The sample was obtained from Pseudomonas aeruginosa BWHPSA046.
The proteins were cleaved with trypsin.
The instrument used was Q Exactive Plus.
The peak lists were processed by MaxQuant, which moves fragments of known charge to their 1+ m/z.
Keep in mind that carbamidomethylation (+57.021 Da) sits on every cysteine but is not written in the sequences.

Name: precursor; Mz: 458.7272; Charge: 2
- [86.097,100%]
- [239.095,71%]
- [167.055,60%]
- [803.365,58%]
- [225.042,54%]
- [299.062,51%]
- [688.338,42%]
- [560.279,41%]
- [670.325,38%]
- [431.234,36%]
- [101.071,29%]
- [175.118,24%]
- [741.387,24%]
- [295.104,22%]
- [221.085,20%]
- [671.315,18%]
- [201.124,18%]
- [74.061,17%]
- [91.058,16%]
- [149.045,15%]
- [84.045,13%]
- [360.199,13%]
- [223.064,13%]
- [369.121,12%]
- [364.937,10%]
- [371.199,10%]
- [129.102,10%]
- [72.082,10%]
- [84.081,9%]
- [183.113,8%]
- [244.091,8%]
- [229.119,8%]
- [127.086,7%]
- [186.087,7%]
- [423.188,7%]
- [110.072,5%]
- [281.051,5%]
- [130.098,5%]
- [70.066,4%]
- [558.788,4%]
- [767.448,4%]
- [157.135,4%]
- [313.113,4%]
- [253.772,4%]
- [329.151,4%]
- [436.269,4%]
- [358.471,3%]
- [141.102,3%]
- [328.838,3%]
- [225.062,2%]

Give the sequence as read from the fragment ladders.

Charge 2+ and m/z 458.7272 put the neutral mass of the precursor at 915.440 Da.

y series, C-terminal end first, starting from the mass of water plus a proton (19.018):
y1 175.118: +156.100 = R
y3 360.199: +185.081 = a gap (could be A + N, or G + Q, in either order)
y4 431.234: +71.035 = A
y5 560.279: +129.045 = E
y6 688.338: +128.059 = Q
y7 803.365: +115.027 = D
MH+ minus the last y ion: 113.08 = L/I

These steps get as far as LDQEA[gap 185.081]R, leaving the gaps open. Mass does not tell L from I, so L stands for either.

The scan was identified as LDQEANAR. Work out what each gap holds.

NA weighs 185.080, for the gap of 185.081.
The peptide's calculated mass is 915.441 Da.

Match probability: 99%
Annotation: 86.097 = immonium L/I; 803.365 = y7; 688.338 = y6; 560.279 = y5; 670.325 = y6-H2O; 431.234 = y4; 101.071 = immonium Q; 175.118 = y1; 671.315 = y6-NH3; 201.124 = a2; 84.045 = immonium E-H2O; 360.199 = y3; 244.091 = internal-DQ; 229.119 = b2; 186.087 = internal-AN